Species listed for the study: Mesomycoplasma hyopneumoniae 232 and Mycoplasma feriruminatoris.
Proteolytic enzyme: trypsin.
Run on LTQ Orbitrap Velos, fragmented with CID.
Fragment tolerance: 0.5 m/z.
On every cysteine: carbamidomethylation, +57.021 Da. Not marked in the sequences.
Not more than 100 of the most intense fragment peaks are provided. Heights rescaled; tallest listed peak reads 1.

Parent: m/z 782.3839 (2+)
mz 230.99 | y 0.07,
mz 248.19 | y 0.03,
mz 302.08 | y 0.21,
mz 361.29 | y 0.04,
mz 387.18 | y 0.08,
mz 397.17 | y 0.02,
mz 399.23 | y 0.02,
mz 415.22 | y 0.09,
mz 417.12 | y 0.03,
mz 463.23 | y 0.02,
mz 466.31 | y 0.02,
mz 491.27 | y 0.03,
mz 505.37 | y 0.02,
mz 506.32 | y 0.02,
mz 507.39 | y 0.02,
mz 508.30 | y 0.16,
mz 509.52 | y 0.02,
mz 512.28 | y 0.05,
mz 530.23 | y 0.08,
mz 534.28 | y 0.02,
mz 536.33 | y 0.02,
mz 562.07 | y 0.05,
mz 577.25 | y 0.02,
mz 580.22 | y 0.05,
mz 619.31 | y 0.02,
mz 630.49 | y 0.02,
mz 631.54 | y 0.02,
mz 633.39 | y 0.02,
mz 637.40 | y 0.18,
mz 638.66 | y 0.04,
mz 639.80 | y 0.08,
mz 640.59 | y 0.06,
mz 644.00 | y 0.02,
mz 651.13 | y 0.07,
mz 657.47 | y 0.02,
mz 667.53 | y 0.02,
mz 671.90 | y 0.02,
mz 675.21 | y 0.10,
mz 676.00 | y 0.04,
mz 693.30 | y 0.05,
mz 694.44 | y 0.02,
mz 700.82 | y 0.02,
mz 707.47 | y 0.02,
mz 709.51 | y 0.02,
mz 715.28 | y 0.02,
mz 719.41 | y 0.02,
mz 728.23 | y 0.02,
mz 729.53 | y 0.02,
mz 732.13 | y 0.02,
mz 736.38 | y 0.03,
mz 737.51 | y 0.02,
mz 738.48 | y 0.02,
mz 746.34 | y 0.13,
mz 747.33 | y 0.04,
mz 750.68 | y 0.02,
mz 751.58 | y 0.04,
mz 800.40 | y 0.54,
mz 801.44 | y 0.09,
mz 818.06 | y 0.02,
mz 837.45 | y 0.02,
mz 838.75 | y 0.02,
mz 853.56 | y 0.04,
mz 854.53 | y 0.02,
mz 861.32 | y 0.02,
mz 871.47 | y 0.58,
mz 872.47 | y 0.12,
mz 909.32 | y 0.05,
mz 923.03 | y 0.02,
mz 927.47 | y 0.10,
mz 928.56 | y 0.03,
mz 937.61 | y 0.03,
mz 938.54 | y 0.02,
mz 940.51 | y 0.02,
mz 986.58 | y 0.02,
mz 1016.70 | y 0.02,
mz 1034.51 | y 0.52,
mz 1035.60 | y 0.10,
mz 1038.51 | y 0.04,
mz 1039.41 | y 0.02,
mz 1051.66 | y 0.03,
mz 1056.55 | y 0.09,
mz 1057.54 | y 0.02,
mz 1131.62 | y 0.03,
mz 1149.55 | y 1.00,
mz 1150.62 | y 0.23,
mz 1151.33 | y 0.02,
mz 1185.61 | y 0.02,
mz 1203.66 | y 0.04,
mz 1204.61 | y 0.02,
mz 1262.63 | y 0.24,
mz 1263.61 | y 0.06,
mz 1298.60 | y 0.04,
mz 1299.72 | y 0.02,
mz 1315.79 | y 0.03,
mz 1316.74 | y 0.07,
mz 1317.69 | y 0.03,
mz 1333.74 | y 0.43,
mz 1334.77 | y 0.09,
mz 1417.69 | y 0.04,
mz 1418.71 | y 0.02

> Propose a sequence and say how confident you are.
TEAIDYAYEFLTK
Certainty: high

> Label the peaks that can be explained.
y2 at 248.19 | b3 at 302.08 | y3 at 361.29 | a4 at 387.18 | b4-H2O at 397.17 | b4 at 415.22 | y4-NH3 at 491.27 | y4 at 508.30 | b5-H2O at 512.28 | b5 at 530.23 | y5-H2O at 619.31 | y5 at 637.40 | b6-H2O at 675.21 | b6 at 693.30 | b6 isotope at 694.44 | a7 at 736.38 | b7-H2O at 746.34 | b7-H2O isotope at 747.33 | y6 at 800.40 | y6 isotope at 801.44 | y7 at 871.47 | y7 isotope at 872.47 | b8-H2O at 909.32 | b8 at 927.47 | b8 isotope at 928.56 | y8 at 1034.51 | y8 isotope at 1035.60 | b9-H2O at 1038.51 | b9-H2O isotope at 1039.41 | b9 at 1056.55 | b9 isotope at 1057.54 | y9-H2O at 1131.62 | y9 at 1149.55 | y9 isotope at 1150.62 | b10 at 1203.66 | b10 isotope at 1204.61 | y10 at 1262.63 | y10 isotope at 1263.61 | b11-H2O at 1298.60 | b11-H2O isotope at 1299.72 | y11 at 1333.74 | y11 isotope at 1334.77 | b12 at 1417.69 | b12 isotope at 1418.71